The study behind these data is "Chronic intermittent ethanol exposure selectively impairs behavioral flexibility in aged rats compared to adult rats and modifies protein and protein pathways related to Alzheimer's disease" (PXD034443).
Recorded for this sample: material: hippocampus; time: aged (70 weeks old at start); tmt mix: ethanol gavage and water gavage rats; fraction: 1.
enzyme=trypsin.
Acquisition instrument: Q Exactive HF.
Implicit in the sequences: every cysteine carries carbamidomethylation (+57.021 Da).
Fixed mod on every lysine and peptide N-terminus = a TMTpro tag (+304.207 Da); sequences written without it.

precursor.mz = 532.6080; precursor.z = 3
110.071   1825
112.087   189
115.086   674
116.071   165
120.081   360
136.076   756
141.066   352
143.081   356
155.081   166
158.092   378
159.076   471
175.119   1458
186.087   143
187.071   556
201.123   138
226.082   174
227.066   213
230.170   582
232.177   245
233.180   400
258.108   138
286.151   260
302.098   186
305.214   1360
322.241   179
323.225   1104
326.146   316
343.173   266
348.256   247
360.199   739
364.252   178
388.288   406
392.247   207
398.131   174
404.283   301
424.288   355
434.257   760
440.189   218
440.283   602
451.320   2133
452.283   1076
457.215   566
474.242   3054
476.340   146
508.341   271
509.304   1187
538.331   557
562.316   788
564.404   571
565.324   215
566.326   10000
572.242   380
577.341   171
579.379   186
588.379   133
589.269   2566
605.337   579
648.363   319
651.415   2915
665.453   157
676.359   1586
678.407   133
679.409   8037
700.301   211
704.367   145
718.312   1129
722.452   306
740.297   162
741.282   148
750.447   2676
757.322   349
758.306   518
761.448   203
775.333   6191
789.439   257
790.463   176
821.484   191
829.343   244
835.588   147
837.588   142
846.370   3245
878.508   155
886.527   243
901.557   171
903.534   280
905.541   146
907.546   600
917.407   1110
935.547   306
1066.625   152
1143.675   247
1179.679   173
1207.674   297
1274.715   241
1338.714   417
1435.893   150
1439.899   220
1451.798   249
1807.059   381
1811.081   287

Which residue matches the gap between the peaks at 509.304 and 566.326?
Observed difference: 57.022. Matching residue: glycine (G). Residue mass: 57.021.

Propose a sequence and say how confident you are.
FGGLAAGEDNGQR
Confidence in the match: 99%

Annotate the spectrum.
566.326: b3
679.409: b4
775.333: y7
846.370: y8
474.242: y4
651.415: a4
750.447: b5
589.269: y5
175.119: y1
305.214: tag ion
509.304: b2
718.312: y6
917.407: y9
452.283: b1
360.199: y3
115.086: internal AA-CO
457.215: y4-NH3
538.331: a3
187.071: internal GE
758.306: y7-NH3
159.076: internal GE-CO
572.242: y5-NH3
158.092: y1-NH3
120.081: imm(F)
143.081: internal AA
424.288: a1
757.322: y7-H2O
722.452: a5
343.173: y3-NH3
286.151: y2-NH3
829.343: y8-NH3
700.301: y6-H2O
821.484: b6
112.087: imm(R-NH3)
302.098: internal GED
878.508: b7
186.087: internal GQ
258.108: internal AGE

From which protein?
Alkyldihydroxyacetonephosphate synthase, peroxisomal (Agps, Q9EQR2), residues 477 to 489.

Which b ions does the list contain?
b1, b2, b3, b4, b5, b6 and b7.